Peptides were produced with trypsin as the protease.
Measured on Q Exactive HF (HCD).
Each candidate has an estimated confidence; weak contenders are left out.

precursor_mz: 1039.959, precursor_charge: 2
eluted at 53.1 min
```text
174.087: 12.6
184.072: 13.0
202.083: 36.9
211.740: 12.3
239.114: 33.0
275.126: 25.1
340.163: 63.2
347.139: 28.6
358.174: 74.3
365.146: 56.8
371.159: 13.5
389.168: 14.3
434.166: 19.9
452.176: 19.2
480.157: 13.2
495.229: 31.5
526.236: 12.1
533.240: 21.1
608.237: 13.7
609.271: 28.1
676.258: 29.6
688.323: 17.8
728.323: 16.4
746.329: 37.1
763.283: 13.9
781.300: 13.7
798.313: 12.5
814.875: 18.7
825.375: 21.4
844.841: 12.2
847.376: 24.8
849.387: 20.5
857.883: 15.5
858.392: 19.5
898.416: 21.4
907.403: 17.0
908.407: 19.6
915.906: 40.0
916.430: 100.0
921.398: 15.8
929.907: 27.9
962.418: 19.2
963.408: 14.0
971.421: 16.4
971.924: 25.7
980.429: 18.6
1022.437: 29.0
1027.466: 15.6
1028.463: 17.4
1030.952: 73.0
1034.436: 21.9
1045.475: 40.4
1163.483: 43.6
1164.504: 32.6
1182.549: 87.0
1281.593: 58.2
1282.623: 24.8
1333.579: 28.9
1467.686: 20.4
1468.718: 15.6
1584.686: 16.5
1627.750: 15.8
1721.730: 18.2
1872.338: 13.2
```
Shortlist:
- NSYSC[+57.0215]SVVHEGLHNHHTT	0.99
Modified residues: carbamidomethylation on C5 | Matched intensity: 73% | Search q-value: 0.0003 | Precursor neutral mass: 2077.903 Da | Peptide ends: one end was not made by the enzyme | Residues the ladder does not order: N1-S2, S6-V7, G11-L12
Peak assignments: a2 = 174.09, b2-18 = 184.07, b2 = 202.08, int. HT = 239.11, int. HH = 275.13, y3-18 = 340.16, b3-18 = 347.14, y3 = 358.17, b3 = 365.15, int. HNH = 389.17, b4-18 = 434.17, b4 = 452.18, y4 = 495.23, y5 = 609.27, y6-18 = 728.32, y6 = 746.33, b7 = 798.31, y15-17^2 = 849.39, y15^2 = 857.88, y15^2 isotope = 858.39, y8-18 = 898.42, y8 = 916.43, b16-17^2 = 921.40, b16^2 = 929.91, b17-18^2 = 971.42, b17-17^2 = 971.92, b17^2 = 980.43, y9-18 = 1027.47, y9-17 = 1028.46, p-18^2 = 1030.95, b9 = 1034.44, y9 = 1045.48, b10 = 1163.48, y10 = 1182.55, y11 = 1281.59, b12 = 1333.58, y13 = 1467.69, b14 = 1584.69, y14 = 1627.75, b15 = 1721.73